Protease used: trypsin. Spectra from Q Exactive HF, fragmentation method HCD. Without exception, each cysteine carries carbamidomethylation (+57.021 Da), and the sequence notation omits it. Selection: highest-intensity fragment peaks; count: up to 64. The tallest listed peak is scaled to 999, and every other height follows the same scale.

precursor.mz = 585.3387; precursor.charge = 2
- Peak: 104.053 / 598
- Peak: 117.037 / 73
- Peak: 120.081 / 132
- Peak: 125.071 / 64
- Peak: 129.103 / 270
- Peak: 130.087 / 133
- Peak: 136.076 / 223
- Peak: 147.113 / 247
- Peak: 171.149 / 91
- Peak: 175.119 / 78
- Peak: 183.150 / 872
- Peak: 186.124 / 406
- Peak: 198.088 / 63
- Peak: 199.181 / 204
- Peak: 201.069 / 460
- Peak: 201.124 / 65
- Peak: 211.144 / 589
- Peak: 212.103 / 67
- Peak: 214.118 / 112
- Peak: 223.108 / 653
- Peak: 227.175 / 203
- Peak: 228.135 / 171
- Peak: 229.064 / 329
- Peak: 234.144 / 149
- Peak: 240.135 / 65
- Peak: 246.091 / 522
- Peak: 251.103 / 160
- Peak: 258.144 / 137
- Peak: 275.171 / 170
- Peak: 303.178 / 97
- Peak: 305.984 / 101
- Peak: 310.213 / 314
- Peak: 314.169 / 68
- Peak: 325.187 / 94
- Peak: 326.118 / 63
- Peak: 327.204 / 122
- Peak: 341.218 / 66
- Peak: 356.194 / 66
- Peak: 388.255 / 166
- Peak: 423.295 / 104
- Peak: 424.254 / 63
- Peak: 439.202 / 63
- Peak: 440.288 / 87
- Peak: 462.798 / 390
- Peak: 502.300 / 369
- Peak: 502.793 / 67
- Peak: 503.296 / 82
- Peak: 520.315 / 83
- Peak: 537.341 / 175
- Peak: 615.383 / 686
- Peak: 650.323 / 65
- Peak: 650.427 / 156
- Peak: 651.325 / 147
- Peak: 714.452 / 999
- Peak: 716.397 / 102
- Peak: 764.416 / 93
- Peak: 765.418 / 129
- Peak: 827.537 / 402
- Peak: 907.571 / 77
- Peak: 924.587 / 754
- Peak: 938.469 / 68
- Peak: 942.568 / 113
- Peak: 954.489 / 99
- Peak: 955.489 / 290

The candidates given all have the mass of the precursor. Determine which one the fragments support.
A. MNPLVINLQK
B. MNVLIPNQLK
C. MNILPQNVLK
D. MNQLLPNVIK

(A)
b and y ions matched: 10 for A, 6 for B, 4 for C and 4 for D.

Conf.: firm
Annotation:
ion	m/z
y6	714.452
int(PL-CO)	183.150
y8	924.587
y5	615.383
Imm-M	104.053
int(PL)	211.144
b2	246.091
y7	827.537
y8^2	462.798
y4	502.300
b2-NH3	229.064
int(PLV)	310.213
y1-H2O	129.103
y1	147.113
int(PLVIN)	537.341
int(IN)	228.135
y2	275.171
y3	388.255
int(PLVINL)	650.427
y2-NH3	258.144
y1-NH3	130.087
int(VIN)	327.204
int(PLVI)	423.295
int(NPL)	325.187
b7-H2O	764.416
int(LVIN)	440.288
int(NP)	212.103
int(INL)	341.218
int(NLQ)	356.194
int(NPLV)	424.254
b4-NH3	439.202
b3-NH3	326.118